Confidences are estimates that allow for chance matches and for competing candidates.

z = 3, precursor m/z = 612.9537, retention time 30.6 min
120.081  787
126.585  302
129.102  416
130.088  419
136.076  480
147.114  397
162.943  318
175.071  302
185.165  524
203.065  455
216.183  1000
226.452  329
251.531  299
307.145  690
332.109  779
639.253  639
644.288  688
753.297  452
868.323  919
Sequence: SDEIQALVIDNGSGMC[+57.0215]K
Conf.: firm
Close rivals: nothing close
Formula: C74H125N21O29S2
Precursor error: -0.0 ppm
From protein: Actin-2 (H312_02253, A0A059F032)
Precursor neutral mass: 1835.839 Da
Order not shown by the fragments: S1-D2, I4-A6, L7-I9, G12-M15
Peak annotations: 129.10 [y1-H2O] | 130.09 [y1-NH3] | 147.11 [y1] | 175.07 [a2] | 203.07 [b2] | 307.15 [y2] | 332.11 [b3] | 639.25 [y6] | 644.29 [b6] | 753.30 [y7] | 868.32 [y8]

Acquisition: Sample origin: Anncaliia algerae. The sample: material: purified polar tubes from germinated spores; extract: sequential extract: 2.5% SDS, then 2.5% SDS with 100 mM DTT. Protease used: trypsin. Acquired on Q Exactive HF with HCD.